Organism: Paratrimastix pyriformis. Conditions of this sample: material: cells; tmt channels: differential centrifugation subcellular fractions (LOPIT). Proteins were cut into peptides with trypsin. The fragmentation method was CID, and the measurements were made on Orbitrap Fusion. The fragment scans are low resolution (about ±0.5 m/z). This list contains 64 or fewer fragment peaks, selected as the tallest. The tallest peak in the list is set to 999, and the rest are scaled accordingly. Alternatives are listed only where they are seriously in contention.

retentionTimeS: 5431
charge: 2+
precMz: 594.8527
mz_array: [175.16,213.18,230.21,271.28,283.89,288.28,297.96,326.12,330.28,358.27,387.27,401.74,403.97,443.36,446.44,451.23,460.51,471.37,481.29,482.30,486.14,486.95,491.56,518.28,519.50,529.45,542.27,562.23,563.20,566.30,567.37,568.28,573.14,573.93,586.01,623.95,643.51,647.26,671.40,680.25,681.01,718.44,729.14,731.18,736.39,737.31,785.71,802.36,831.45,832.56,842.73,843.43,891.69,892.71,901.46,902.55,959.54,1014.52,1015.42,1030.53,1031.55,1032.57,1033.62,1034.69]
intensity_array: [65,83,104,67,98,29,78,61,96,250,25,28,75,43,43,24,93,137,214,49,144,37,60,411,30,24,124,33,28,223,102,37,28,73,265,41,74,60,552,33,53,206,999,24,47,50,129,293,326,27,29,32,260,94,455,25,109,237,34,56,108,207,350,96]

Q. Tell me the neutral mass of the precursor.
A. 1187.691 Da, where the mass equals 2 times (m/z − 1.00728).

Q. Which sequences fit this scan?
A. (+229.16)-QLAEMVIR
Posterior probability: 99%

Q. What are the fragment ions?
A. b4 671.40; b6 901.46; y4 518.28; y7 831.45; b5 802.36; prec-H2O^2 586.01; b1 358.27; b7 1014.52; y6 718.44; b2 471.37; b3 542.27; a1 330.28; y1 175.16; y5 647.26; a2 443.36; b7 isotope 1015.42; y2 288.28; y7 isotope 832.56; y3 387.27; b6 isotope 902.55

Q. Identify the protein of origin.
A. UDP-glucuronic acid decarboxylase 1 (PAPYR_10609, A0ABQ8U5L2), residues 260 to 267.

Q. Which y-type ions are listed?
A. y1, y2, y3, y4, y5, y6 and y7.